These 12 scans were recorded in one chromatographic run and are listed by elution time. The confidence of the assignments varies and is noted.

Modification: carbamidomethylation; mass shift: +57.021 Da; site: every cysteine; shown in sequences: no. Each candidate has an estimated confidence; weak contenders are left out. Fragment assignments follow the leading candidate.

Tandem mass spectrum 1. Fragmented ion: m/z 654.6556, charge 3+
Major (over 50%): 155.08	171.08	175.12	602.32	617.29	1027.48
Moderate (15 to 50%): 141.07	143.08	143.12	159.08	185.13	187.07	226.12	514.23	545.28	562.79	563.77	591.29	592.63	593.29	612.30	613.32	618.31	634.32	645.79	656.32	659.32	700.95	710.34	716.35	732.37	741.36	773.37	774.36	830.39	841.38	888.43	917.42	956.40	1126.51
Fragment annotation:
| m/z | ion |
|---|---|
| 175.12 | y(1) |
| 562.79 | y(11)++ |
| 591.29 | y(12)++ |
| 732.37 | y(15)++ |
| 888.43 | y(19)++ |
| 592.63 | y(19)+++ |
| 187.07 | b(2) |
| 917.42 | b(11)-H2O |
| 159.08 | a(2) |
| 226.12 | internal-AGP |
ID: GEPGSAGPQGPPGPSGEEGK(me)R - very low, 20%; else GEPGSAGPQGPPGPSGE(me)EGKR - very low, 10%; else GEPGSAGPQGPPGPSGEE(me)GKR - very low, 10%

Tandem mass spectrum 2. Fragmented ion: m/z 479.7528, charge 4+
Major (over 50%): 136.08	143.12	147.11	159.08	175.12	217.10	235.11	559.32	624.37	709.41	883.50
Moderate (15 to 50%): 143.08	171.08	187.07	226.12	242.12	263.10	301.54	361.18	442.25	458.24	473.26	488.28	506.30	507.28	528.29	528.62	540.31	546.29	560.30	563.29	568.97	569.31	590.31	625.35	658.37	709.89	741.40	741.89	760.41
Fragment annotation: no ion series assigned
ID: unidentified

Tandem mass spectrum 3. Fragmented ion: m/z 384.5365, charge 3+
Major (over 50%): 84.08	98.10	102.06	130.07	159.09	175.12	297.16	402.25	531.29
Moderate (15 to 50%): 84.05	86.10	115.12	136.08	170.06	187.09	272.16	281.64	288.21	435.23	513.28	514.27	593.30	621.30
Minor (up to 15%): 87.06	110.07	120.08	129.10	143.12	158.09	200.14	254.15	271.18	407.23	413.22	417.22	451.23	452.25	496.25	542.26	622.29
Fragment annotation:
| m/z | ion |
|---|---|
| 175.12 | y(1) |
| 288.21 | y(2) |
| 402.25 | y(3) |
| 531.29 | y(4) |
| 272.16 | b(2) |
| 435.23 | b(3) |
| 621.30 | b(4) |
| 158.09 | y(1)-NH3 |
| 271.18 | y(2)-NH3 |
| 513.28 | y(4)-H2O |
| 514.27 | y(4)-NH3 |
| 254.15 | b(2)-H2O |
| 417.22 | b(3)-H2O |
| 115.12 | a(1) |
| 407.23 | a(3) |
| 84.05 | Imm-E-H2O |
| 86.10 | Imm-L/I |
| 87.06 | Imm-N |
| 102.06 | Imm-E |
| 136.08 | Imm-Y |
| 159.09 | Imm-W |
ID: K(me)EYWENLR - moderate, 80%; else KE(me)YWENLR - very low, 10%

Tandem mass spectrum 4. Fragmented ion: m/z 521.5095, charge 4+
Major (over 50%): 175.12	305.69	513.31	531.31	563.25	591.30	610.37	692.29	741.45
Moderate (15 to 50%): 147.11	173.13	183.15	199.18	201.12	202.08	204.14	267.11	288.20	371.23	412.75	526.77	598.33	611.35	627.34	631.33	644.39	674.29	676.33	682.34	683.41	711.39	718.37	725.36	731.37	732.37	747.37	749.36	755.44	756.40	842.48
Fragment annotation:
| m/z | ion |
|---|---|
| 175.12 | y(1) |
| 563.25 | y(5) |
| 692.29 | y(6) |
| 267.11 | b(2) |
| 526.77 | b(10)++ |
| 591.30 | b(11)++ |
| 371.23 | internal-K(me)ID |
ID: HESGASIK(me)IDEPLEGSEDR - very low, 25%; else HESGASIKID(me)EPLEGSEDR - very low, 5%

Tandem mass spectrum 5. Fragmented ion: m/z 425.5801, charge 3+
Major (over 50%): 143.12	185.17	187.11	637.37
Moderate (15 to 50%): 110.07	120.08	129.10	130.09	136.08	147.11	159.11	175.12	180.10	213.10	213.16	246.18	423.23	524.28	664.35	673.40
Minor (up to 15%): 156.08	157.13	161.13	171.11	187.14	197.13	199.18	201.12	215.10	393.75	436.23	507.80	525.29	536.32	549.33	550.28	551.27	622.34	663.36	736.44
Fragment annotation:
| m/z | ion |
|---|---|
| 175.12 | y(1) |
| 673.40 | y(6) |
| 393.75 | y(7)++ |
| 507.80 | y(9)++ |
| 197.13 | b(2)-CH4SO |
ID: LM(ox)DLLGEGLK(me)R - very low, 30%; else LM(ox)DLLGE(me)GLKR - very low, 10%

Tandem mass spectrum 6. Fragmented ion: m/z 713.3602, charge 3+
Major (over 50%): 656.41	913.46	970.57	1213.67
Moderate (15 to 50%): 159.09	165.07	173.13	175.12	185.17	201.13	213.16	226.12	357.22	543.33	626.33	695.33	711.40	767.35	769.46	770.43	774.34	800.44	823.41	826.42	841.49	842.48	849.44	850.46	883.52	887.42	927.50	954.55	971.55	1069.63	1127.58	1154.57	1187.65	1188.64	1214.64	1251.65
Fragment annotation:
| m/z | ion |
|---|---|
| 175.12 | y(1) |
| 826.42 | y(6) |
| 913.46 | y(7) |
| 1251.65 | y(11) |
| 626.33 | y(11)++ |
| 774.34 | b(6) |
| 887.42 | b(7) |
| 1187.65 | y(11)-CH4SO |
ID: MQIM(diox)THLPGAISDM(ox)IYIR - very low, 25%; else M(diox)QIMTHLPGAISDM(ox)IYIR - very low, 10%

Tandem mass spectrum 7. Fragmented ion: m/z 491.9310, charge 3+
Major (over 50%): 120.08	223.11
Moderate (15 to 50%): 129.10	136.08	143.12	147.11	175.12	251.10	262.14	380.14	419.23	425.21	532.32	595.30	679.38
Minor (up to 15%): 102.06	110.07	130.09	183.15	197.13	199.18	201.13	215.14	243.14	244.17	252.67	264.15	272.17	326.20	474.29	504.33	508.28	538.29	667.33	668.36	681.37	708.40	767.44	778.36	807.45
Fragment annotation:
| m/z | ion |
|---|---|
| 147.11 | y(1) |
| 262.14 | y(2) |
| 425.21 | y(3) |
| 538.29 | y(4) |
| 667.33 | y(5) |
| 419.23 | b(3) |
| 532.32 | b(4) |
| 679.38 | b(5) |
| 807.45 | b(6) |
| 129.10 | y(1)-H2O |
| 130.09 | y(1)-NH3 |
| 778.36 | y(6)-NH3 |
| 504.33 | a(4) |
| 215.14 | internal-EI-CO |
| 243.14 | internal-EI |
| 102.06 | Imm-E |
| 120.08 | Imm-F |
| 136.08 | Imm-Y |
ID: FK(me2)DIFQEIYDK - high, 85%
Monoisotopic mass: 1472.7551 Da; Precursor mass error: +10.9 ppm; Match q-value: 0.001

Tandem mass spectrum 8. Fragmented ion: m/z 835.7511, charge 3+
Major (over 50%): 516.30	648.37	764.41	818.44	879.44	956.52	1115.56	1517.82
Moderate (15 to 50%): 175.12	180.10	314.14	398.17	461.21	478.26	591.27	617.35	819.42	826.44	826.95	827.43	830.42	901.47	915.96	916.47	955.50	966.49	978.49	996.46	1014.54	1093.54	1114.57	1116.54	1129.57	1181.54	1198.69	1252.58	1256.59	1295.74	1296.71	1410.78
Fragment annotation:
| m/z | ion |
|---|---|
| 175.12 | y(1) |
| 818.44 | y(7) |
| 955.50 | y(8) |
| 478.26 | y(8)++ |
| 915.96 | y(15)++ |
| 966.49 | y(16)++ |
| 314.14 | b(3) |
| 461.21 | b(4) |
| 1116.54 | b(19)++ |
| 916.47 | y(15)++ isotope |
ID: (fo)-TSPFLTHQVFNSYHSETNIVR - very low, 35%

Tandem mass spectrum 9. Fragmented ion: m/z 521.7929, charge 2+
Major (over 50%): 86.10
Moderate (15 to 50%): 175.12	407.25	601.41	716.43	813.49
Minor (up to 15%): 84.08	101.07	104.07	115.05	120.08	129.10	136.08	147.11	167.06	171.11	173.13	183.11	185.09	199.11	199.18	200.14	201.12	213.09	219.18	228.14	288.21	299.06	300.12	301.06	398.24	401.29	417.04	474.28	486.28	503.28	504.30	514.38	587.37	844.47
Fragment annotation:
| m/z | ion |
|---|---|
| 175.12 | y(1) |
| 288.21 | y(2) |
| 474.28 | y(3) |
| 587.37 | y(4) |
| 844.47 | y(6) |
| 199.11 | b(2) |
| 171.11 | a(2) |
| 86.10 | Imm-L/I |
| 101.07 | Imm-Q |
ID: (fo)-AVQELWLR - moderate, 70%

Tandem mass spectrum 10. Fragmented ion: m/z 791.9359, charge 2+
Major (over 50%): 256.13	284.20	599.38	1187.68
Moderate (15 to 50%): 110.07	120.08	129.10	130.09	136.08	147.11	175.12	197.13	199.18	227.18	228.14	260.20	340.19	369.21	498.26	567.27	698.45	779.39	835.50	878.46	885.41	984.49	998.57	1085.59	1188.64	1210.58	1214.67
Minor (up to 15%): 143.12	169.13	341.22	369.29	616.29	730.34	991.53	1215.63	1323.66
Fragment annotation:
| m/z | ion |
|---|---|
| 147.11 | y(1) |
| 260.20 | y(2) |
| 599.38 | y(5) |
| 698.45 | y(6) |
| 835.50 | y(7) |
| 998.57 | y(8) |
| 1085.59 | y(9) |
| 256.13 | b(2) |
| 498.26 | b(4) |
| 885.41 | b(7) |
| 984.49 | b(8) |
| 1210.58 | b(10) |
| 1323.66 | b(11) |
| 129.10 | y(1)-H2O |
| 130.09 | y(1)-NH3 |
| 567.27 | b(5)-H2O |
| 730.34 | b(6)-H2O |
| 228.14 | a(2) |
| 341.22 | a(3) |
| 169.13 | internal-VP-CO |
| 197.13 | internal-VP |
| 199.18 | internal-LL-CO |
| 227.18 | internal-LL |
| 110.07 | Imm-H |
| 136.08 | Imm-Y |
ID: (fo)-NLLESYHVPELIK - high, 85%
Monoisotopic mass: 1581.8403 Da; Precursor mass error: +10.7 ppm; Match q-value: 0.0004

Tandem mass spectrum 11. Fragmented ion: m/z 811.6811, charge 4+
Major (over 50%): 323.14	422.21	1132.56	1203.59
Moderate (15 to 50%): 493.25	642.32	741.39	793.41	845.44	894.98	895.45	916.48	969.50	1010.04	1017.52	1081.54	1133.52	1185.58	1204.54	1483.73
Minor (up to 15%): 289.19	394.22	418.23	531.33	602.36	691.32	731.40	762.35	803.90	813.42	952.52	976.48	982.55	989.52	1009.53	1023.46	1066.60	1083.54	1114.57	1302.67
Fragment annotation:
| m/z | ion |
|---|---|
| 1483.73 | y(12) |
| 976.48 | y(16)++ |
| 1081.54 | y(18)++ |
| 642.32 | b(6) |
| 741.39 | b(7) |
| 969.50 | b(9) |
ID: RAEDGIVLDLPLYPAHPQDFHE(me)VEDLIK - very low, 10%; else RAEDGIVLDLPLYPAHPQDFHEVE(me)DLIK - very low, 10%; else RAEDGIVLDLPLYPAHPQD(me)FHEVEDLIK - very low, 10%; else RAEDGIVLDLPLYPAHPQDFHEVED(me)LIK - very low, 5%

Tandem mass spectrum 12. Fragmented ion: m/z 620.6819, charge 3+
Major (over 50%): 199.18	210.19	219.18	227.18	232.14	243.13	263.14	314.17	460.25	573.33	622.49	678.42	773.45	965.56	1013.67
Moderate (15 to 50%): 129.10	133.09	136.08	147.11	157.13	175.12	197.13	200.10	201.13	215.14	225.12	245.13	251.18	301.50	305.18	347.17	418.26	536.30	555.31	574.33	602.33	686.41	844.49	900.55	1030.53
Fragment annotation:
| m/z | ion |
|---|---|
| 147.11 | y(1) |
| 305.18 | y(3) |
| 418.26 | y(4) |
| 678.42 | y(6) |
| 965.56 | y(9) |
| 243.13 | b(2) |
| 314.17 | b(3) |
| 555.31 | b(5) |
| 129.10 | y(1)-H2O |
| 201.13 | y(4)-NH3++ |
| 225.12 | b(2)-H2O |
| 215.14 | a(2) |
ID: (fo)-TLAQLNPESSLFIIASK - high, 90%
Monoisotopic mass: 1859.0040 Da; Precursor mass error: +10.7 ppm; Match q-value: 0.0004

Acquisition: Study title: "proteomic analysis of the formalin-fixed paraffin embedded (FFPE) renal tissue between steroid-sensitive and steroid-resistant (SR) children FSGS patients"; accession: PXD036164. organism=Homo sapiens. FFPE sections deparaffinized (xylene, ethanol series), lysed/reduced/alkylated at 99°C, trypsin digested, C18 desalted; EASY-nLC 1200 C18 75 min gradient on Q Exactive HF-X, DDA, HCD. Conditions of this sample: material: kidney biopsy, formalin-fixed paraffin-embedded; clinical group: focal segmental glomerulosclerosis (children). The sample was digested using trypsin. For these spectra the fragmentation method was HCD.